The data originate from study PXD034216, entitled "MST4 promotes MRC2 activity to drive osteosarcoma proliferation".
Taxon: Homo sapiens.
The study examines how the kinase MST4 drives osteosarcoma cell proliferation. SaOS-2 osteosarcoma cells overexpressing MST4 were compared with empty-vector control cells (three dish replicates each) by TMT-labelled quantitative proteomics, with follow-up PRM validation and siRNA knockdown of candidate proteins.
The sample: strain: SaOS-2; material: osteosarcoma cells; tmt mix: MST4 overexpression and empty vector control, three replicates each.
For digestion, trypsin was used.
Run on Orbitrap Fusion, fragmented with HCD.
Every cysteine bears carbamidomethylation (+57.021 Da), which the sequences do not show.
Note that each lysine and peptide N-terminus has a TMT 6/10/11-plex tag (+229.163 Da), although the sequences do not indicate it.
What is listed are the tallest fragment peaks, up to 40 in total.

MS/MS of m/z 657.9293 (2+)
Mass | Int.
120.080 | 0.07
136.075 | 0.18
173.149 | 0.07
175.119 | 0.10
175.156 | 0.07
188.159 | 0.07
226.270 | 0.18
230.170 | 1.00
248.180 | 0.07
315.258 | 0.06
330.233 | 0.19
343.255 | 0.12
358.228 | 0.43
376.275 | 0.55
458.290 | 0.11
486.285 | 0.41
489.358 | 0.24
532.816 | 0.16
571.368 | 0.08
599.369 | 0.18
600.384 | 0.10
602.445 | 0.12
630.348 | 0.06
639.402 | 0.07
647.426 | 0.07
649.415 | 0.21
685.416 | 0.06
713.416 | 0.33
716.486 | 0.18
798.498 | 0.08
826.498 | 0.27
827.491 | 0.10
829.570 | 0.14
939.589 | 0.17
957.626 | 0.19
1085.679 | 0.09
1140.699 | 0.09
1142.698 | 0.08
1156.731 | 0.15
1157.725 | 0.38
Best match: QQLNLLK
Assignment confidence: 99%
Modifications: only the fixed ones
Molecular formula: C54[13C]8H109N13[15N]2O15
Calculated monoisotopic mass: 1313.8437 Da
Error: +0.3 ppm
Cleavages seen: 6 of 6
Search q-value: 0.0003
Taxon: Homo sapiens
Residues whose order the peaks leave open: none
Assignments: intact tag at 230.170 | a1 at 330.233 | b1 at 358.228 | y1 at 376.275 | a2 at 458.290 | b2 at 486.285 | y2 at 489.358 | a3 at 571.368 | b3 at 599.369 | y3 at 602.445 | parent-NH3²⁺ at 649.415 | a4 at 685.416 | b4 at 713.416 | y4 at 716.486 | a5 at 798.498 | b5 at 826.498 | y5 at 829.570 | b6 at 939.589 | y6 at 957.626